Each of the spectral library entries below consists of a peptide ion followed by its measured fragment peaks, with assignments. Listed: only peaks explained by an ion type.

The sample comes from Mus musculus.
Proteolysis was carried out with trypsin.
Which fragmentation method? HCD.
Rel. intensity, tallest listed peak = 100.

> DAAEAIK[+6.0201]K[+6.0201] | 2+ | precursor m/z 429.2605
159.077[100] = a2
135.123[78] = y1-H2O
187.072[60] = b2
272.124[28] = AAE internal
671.449[28] = y6
287.248[26] = y2
201.087[20] = AE internal
471.369[19] = y4
153.133[17] = y1
600.412[17] = y5
136.107[14] = y1-NH3
248.207[10] = IK[+6.0201] internal
258.109[10] = b3
173.092[9] = AE-CO internal
102.055[8] = immonium E
400.332[7] = y3
269.238[6] = y2-H2O
115.087[5] = AA-CO internal
143.082[5] = AA internal
582.401[5] = y5-H2O
336.228[5] = y6(2+)
385.207[4] = AEAI internal
291.704[4] = y5-H2O(2+)
371.747[3] = y7(2+)
Confidence in the match: near certain, 99%

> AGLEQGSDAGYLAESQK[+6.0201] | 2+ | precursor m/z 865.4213
568.303[100] = y5
242.150[99] = b3
368.224[86] = y3
681.388[67] = y6
497.267[59] = y4
901.474[51] = y8
240.098[49] = EQ-H2O internal
371.193[47] = b4
243.134[45] = LE internal
129.066[43] = b2
1231.591[41] = y12
972.509[38] = y9
153.133[36] = y1
135.123[36] = y1-H2O
258.109[34] = EQ internal
343.199[28] = a4
264.165[28] = y2-NH3
281.192[25] = y2
143.118[25] = GL-CO internal
1087.542[23] = y10
300.156[23] = GLE internal
102.056[23] = immonium E
215.140[22] = LE-CO internal
171.113[22] = GL internal
844.456[21] = y7
479.255[21] = y4-H2O
201.087[21] = AE internal
136.076[20] = immonium Y
101.071[20] = a2
216.098[19] = SQ internal
136.107[18] = y1-NH3
1174.564[16] = y11
353.182[16] = b4-H2O
Confidence in the match: near certain, 99%